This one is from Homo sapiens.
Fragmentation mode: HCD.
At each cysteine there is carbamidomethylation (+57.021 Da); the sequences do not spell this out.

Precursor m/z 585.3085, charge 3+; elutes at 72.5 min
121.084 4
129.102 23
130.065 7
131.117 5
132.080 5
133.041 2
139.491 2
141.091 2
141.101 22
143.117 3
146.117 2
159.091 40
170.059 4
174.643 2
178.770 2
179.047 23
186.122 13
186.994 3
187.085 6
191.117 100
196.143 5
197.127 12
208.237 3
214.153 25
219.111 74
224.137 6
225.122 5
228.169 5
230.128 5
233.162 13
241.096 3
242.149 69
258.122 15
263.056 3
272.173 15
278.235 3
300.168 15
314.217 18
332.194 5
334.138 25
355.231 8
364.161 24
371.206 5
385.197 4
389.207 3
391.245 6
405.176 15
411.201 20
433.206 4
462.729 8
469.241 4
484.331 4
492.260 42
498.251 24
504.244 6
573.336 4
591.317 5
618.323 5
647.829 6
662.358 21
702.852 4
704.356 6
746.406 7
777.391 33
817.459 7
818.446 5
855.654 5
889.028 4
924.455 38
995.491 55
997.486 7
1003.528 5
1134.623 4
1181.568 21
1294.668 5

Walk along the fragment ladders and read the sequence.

The precursor ion at m/z 585.3085 carries charge 3+, so its neutral mass is 1752.904 Da.

y ions read from the C-terminal end; the starting point is water plus a proton (19.018):
y1 179.047: +160.029 = C(+57.02)
y3 364.161: +185.114 = maybe G + K; order not shown
y4 492.260: +128.099 = K
y5 591.317: +99.057 = V
y6 662.358: +71.041 = A
y7 777.391: +115.033 = D
y8 924.455: +147.064 = F
y9 995.491: +71.036 = A
y10 1181.568: +186.077 = W
y11 1294.668: +113.100 = L/I
How far from the last y ion to MH+? 459.24 = residues left unassigned

Here is the b series, read from the N-terminus and starting from a proton (1.007):
b2 219.111: +218.104 = maybe A + F; order not shown
b3 332.194: +113.083 = L/I
b5 573.336: +241.142 = maybe L/I + Q; order not shown

Given the precursor mass, the b ion at 332.194 and the y ion at 1294.668 break bonds that are 128.06 apart: Q

From these steps alone: <218.104>LQLWAFDAVK<185.114>C. Each L may be isoleucine.

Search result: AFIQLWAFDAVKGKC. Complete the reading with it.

Gap 218.104 -> AF (218.106)
Gap 185.114 -> GK (185.116)
Whole peptide: calculated 1752.902 Da, measured 1752.904.

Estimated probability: 99%
Fragment assignments: immonium C(cam) (133.041), immonium W (159.091), y1 (179.047), int. KG (186.122), a2 (191.117), int. IQ-CO (214.153), b2 (219.111), int. VK (228.169), int. WA-CO (230.128), int. IQ (242.149), int. WA (258.122), int. LW-CO (272.173), int. LW (300.168), int. KGK (314.217), b3 (332.194), int. AFD (334.138), int. IQL (355.231), y3 (364.161), int. LWA (371.206), int. AFDA (405.176), int. FDAV (433.206), y8++ (462.729), y4 (492.260), y9++ (498.251), b5 (573.336), y5 (591.317), y11++ (647.829), y6 (662.358), y12-H2O++ (702.852), y7 (777.391), y8 (924.455), y9 (995.491), y10 (1181.568), y11 (1294.668)